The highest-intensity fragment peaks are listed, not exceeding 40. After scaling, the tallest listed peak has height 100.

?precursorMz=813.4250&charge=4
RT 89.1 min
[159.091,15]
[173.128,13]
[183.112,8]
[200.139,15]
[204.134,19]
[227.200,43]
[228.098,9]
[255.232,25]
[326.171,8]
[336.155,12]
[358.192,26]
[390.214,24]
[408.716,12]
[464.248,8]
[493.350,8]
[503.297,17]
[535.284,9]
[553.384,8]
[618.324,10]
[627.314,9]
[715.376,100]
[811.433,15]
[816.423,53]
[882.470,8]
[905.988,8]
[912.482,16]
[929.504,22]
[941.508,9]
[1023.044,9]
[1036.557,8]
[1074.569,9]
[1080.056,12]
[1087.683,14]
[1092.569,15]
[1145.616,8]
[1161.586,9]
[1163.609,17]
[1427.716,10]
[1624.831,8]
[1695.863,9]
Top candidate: unidentified

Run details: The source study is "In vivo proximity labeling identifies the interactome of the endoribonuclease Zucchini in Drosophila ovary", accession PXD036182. Organism: Drosophila melanogaster. TurboID proximity labeling in Drosophila ovaries was used to map the proximal proteome of the piRNA biogenesis endoribonuclease Zucchini (Zuc). Biotinylated peptides from ovaries expressing Zuc-TurboID were compared with a control TurboID construct, here a nuclear export signal (NES) TurboID. Sample conditions: material: ovary; genotype: transgenic Zucchini-TurboID; treatment: bait: Zucchini-TurboID; extract: streptavidin-enriched biotinylated peptides. The proteins underwent trypsin digestion. The peptide ions were fragmented by HCD; the mass spectrometer was Orbitrap Eclipse.